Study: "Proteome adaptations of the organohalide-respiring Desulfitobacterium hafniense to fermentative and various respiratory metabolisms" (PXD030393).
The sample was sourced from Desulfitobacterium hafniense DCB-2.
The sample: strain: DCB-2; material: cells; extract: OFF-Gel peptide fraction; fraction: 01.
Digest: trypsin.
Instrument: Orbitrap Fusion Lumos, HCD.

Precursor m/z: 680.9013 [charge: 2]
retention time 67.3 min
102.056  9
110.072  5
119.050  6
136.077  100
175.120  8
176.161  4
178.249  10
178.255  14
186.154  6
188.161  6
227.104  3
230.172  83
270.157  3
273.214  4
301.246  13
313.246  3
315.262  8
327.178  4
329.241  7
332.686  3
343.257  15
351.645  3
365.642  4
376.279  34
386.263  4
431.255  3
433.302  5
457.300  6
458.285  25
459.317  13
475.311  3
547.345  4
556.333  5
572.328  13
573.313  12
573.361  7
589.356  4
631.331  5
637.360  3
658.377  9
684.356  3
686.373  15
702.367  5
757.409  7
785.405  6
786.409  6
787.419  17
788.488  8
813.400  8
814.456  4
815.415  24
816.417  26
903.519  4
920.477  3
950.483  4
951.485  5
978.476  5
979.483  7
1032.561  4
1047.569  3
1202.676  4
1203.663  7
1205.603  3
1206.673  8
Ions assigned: 102.06 (E immonium), 230.17 (whole tag), 301.25 (a1), 329.24 (b1), 376.28 (y1), 433.30 (y2), 458.29 (b2), 547.35 (y3), 573.31 (b3), 658.38 (y4-NH3), 788.49 (y5), 814.46 (b5), 903.52 (y6), 1032.56 (y7)
Matches:
1) [+229.1629]-VEDLQNGK[+229.1629] - 99%
Modifications: a TMT 6/10/11-plex tag on the N-terminus and a TMT 6/10/11-plex tag on K8; Chemical formula: C53[13C]8H103N13[15N]2O19; Precursor mass error: +8.6 ppm; Intensity explained: 33%; Bonds covered: 6 of 7; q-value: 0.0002; Precursor neutral mass: 1359.788 Da